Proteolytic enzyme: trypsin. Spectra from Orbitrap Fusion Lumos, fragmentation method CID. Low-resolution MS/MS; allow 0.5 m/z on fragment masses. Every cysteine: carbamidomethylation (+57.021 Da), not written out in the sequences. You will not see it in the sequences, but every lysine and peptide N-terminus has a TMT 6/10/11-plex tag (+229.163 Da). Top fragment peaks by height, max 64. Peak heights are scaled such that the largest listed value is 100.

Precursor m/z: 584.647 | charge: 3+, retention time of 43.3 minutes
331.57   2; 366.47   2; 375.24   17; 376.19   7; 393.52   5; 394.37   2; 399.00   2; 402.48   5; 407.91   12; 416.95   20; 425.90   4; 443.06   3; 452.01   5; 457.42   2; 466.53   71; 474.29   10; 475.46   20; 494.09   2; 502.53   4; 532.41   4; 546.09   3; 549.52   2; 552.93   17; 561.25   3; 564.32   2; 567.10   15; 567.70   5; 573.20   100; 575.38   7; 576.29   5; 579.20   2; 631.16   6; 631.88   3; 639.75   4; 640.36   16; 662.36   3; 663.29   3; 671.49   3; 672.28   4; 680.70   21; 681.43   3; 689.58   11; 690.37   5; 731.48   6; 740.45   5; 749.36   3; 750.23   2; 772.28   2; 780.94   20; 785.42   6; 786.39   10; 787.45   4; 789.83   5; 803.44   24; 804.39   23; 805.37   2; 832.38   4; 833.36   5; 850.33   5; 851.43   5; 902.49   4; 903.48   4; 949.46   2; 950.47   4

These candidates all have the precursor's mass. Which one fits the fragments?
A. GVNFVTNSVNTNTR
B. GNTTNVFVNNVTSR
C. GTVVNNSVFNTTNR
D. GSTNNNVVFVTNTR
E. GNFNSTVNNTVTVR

Selected: E, GNFNSTVNNTVTVR.

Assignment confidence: secure
Fragment matches:
mz,ion
466.53,b(7)-18^2+
803.44,y(7)
475.46,b(7)^2+
375.24,y(3)
689.58,b(11)^2+
786.39,y(7)-17
474.29,y(4)
575.38,y(5)
833.36,b(6)-17
850.33,b(6)
832.38,b(6)-18
787.45,y(7)-17 M+1
902.49,y(8)
662.36,b(4)
749.36,b(5)
949.46,b(7)